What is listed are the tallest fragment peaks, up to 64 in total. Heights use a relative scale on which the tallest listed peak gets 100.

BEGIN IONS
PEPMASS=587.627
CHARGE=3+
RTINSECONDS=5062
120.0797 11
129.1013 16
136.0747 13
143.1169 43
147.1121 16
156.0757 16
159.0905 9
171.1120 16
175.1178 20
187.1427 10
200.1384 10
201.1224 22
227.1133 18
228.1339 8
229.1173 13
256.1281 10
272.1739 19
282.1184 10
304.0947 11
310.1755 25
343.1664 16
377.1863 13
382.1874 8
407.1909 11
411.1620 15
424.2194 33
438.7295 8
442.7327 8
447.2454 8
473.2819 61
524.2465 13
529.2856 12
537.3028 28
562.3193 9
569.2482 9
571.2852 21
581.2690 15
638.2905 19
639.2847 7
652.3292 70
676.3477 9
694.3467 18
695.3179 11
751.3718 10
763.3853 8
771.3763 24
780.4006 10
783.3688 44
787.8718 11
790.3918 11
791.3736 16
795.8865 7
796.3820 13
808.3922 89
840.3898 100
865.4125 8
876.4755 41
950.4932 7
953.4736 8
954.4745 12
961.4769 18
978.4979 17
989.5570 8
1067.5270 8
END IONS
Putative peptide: GLSGHELNLGMDINYK (very high)
Elemental formula: C76H121N21O25S | Calculated mass: 1759.8563 Da | Share of listed intensity explained: 61% | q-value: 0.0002 | Stretches of unproven order: G1-L2, S3-E6
Identified fragments:
- 129.1013: y1-H2O
- 136.0747: imm. Y
- 143.1169: a2
- 147.1121: y1
- 171.1120: b2
- 200.1384: LN-CO internal
- 201.1224: LS internal
- 228.1339: LN internal
- 229.1173: DI internal
- 282.1184: SGH internal
- 304.0947: GMD internal
- 310.1755: y2
- 407.1909: y3-NH3
- 411.1620: SGHE internal
- 424.2194: y3
- 537.3028: y4
- 581.2690: b6
- 652.3292: y5
- 676.3477: b7-H2O
- 694.3467: b7
- 780.4006: a8
- 783.3688: y6
- 791.3736: b8-NH3
- 795.8865: y14(2+)
- 796.3820: y14(2+) isotope
- 808.3922: b8
- 840.3898: y7
- 953.4736: y8
- 961.4769: b10-NH3
- 978.4979: b10
- 1067.5270: y9

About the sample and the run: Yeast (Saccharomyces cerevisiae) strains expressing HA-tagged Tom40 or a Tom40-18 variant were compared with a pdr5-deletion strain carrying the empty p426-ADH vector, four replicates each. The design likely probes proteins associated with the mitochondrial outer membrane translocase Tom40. The sample: organism: Saccharomyces cerevisiae. Proteolysis: trypsin. The technique used to fragment the peptides was HCD.